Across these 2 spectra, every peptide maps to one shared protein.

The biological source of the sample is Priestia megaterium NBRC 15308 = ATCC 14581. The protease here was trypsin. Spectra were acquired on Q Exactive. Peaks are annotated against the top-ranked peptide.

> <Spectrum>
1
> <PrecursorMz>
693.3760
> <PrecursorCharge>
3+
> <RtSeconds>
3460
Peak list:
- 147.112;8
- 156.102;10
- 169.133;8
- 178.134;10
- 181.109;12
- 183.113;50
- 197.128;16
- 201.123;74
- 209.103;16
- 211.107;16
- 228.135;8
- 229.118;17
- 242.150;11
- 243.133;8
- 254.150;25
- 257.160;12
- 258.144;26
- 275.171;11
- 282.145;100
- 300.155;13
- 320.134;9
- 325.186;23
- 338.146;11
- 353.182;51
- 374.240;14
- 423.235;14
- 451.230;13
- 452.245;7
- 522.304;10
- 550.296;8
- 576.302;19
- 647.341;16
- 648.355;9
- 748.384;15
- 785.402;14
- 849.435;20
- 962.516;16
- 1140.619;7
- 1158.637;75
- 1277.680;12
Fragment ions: 147.112 = y1 +K, 275.171 = y2 +Q, 374.240 = y3 +V, 576.302 = y5 +SD, 647.341 = y6 +A, 748.384 = y7 +T, 849.435 = y8 +T, 962.516 = y9 +I, 1158.637 = y11 +PV, 648.355 = y12²⁺ +H, 229.118 = b2 +EV, 300.155 = b3 +A, 257.160 = y2-H2O, 258.144 = y2-NH3, 1140.619 = y11-H2O, 1277.680 = y12-H2O, 211.107 = b2-H2O, 282.145 = b3-H2O, 353.182 = b4-H2O, 452.245 = b5-H2O, 201.123 = a2, 169.133 = internal-PV-CO, 181.109 = internal-AH-CO, 197.128 = internal-PV, 209.103 = internal-AH, 228.135 = internal-VQ, 242.150 = internal-VAA, 243.133 = internal-LE, 320.134 = internal-EAH-H2O, 338.146 = internal-EAH, 451.230 = internal-LEAH
Peptide: EVAAVLEAHPVITTASDVQK
Assignment confidence: 99%
Competing matches: none

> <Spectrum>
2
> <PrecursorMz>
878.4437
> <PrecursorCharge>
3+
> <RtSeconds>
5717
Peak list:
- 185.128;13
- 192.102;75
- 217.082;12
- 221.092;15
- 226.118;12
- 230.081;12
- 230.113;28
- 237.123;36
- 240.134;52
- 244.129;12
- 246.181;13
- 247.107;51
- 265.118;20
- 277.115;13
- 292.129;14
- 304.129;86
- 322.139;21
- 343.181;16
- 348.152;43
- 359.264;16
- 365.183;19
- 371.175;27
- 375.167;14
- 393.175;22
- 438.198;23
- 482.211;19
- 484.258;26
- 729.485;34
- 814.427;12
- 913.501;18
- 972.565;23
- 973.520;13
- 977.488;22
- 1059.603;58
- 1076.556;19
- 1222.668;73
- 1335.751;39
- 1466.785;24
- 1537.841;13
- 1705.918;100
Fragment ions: 246.181 = y2 +VK, 359.264 = y3 +L, 729.485 = y6 +KLE, 972.565 = y9 +GAD, 1059.603 = y10 +S, 1222.668 = y11 +Y, 1335.751 = y12 +L, 1466.785 = y13 +M, 1537.841 = y14 +A, 1705.918 = y16 +PA, 265.118 = b2 +YT, 322.139 = b3 +G, 393.175 = b4 +A, 247.107 = b2-H2O, 304.129 = b3-H2O, 375.167 = b4-H2O, 237.123 = a2, 365.183 = a4, 217.082 = internal-SE, 221.092 = internal-YG, 230.113 = internal-TGA, 240.134 = internal-PAA, 244.129 = internal-DK, 292.129 = internal-GAY, 371.175 = internal-PAAM, 484.258 = internal-PAAML
Peptide: YTGAYGVSEPAAMLYSGADKLELVK
Assignment confidence: 99%
Competing matches: none

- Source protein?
  Cobalamin synthesis G family protein (BG04_5067, A0A0B6AP70).

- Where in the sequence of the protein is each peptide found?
  EVAAVLEAHPVITTASDVQK (133-152), YTGAYGVSEPAAMLYSGADKLELVK (334-358).

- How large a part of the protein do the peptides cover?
  45 out of 374 residues (12%).